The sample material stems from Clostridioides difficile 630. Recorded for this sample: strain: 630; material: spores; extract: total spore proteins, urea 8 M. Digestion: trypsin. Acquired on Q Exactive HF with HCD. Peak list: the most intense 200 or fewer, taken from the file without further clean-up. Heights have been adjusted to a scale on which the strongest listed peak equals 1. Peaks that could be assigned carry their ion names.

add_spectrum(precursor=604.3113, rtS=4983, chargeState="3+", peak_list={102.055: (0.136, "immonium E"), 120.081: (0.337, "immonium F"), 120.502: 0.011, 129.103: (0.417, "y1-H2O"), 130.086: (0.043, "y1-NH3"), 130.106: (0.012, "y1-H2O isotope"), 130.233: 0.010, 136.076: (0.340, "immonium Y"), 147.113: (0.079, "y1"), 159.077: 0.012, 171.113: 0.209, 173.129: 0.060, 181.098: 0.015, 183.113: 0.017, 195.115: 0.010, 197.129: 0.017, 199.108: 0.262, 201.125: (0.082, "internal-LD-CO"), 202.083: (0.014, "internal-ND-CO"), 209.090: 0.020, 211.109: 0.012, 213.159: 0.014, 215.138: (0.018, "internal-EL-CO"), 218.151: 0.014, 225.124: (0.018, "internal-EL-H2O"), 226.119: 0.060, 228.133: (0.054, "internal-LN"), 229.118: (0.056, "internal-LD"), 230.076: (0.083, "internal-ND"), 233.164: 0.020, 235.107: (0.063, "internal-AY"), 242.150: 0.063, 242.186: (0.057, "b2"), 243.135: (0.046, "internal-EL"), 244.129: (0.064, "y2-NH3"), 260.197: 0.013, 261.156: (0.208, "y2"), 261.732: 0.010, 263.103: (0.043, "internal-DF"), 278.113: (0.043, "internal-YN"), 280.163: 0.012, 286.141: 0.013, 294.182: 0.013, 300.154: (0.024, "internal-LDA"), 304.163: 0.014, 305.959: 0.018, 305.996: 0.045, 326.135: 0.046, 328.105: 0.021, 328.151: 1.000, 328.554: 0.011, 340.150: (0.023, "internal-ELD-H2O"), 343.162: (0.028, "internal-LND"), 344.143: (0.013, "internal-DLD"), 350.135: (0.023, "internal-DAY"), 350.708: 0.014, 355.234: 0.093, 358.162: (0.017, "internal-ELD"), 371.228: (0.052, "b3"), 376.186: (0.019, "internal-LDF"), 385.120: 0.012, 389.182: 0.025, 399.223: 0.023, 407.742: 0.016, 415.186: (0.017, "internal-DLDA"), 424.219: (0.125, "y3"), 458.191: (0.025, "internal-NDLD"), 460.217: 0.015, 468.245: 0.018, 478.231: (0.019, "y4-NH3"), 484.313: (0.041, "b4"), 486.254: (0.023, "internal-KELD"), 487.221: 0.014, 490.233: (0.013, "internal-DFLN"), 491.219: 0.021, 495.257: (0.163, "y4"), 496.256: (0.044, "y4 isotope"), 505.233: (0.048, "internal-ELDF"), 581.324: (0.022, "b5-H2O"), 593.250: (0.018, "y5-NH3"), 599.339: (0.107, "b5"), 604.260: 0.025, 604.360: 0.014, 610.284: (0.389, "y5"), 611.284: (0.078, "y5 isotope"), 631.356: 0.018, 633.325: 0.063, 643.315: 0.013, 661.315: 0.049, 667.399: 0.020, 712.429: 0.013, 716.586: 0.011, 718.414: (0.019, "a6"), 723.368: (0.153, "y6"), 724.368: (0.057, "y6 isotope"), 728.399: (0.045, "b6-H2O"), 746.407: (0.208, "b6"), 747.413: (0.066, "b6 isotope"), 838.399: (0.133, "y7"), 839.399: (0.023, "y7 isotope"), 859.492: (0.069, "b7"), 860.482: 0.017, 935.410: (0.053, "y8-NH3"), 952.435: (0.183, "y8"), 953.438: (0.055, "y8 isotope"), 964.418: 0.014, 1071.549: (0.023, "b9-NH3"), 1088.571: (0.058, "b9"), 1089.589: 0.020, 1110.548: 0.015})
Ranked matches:
1) LKELDFLNDLDAYNK: 99%
Chemical formula: C82H127N19O27
Precursor mass error: -1.5 ppm
Intensity explained: 64%
Cleavages seen: 13 of 14
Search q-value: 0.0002
Precursor neutral mass: 1809.912 Da
Order not shown by the fragments: L1-K2